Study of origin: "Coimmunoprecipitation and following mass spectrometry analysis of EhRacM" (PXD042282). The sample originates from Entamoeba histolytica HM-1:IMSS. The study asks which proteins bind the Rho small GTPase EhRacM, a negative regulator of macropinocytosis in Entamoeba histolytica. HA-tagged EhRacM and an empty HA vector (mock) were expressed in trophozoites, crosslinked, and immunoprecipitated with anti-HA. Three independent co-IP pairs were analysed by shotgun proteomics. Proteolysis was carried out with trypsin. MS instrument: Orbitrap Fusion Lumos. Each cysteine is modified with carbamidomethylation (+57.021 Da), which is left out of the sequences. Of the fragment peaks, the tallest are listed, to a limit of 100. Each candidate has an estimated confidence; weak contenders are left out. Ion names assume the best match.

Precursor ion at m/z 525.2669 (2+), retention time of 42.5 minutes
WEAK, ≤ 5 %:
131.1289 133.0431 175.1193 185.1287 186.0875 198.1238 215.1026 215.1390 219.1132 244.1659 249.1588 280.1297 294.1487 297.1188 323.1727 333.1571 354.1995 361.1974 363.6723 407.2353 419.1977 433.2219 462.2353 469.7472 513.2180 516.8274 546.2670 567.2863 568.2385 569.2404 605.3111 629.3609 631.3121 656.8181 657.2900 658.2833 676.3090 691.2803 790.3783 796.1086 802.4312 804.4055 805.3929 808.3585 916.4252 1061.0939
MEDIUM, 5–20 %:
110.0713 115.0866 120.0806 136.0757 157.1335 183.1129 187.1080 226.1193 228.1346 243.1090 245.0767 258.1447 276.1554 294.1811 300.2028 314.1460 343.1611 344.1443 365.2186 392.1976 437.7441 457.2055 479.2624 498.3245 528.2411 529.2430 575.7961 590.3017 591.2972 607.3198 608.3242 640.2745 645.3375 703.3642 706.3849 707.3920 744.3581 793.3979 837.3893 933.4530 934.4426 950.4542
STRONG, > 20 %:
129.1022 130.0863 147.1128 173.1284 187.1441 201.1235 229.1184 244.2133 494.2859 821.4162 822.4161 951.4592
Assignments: 120.0806 = immonium F, 129.1022 = y1-H2O, 130.0863 = y1-NH3, 147.1128 = y1, 201.1235 = a2, 229.1184 = b2, 294.1811 = y2, 314.1460 = internal QNA, 333.1571 = internal NAF, 343.1611 = internal DVQ, 344.1443 = b3, 365.2186 = y3, 457.2055 = internal DVQN, 462.2353 = y4-NH3, 479.2624 = y4, 607.3198 = y5, 706.3849 = y6, 821.4162 = y7, 950.4542 = y8
Call: VEDVQNAFK - 99%
Modifications: none | Molecular formula: C46H72N12O16 | Calculated mass: 1048.5189 Da | Precursor mass error: +0.3 ppm | Explained intensity: 34% | Backbone bonds with an ion: 8 of 8 | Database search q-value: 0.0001 | Order taken from the database: none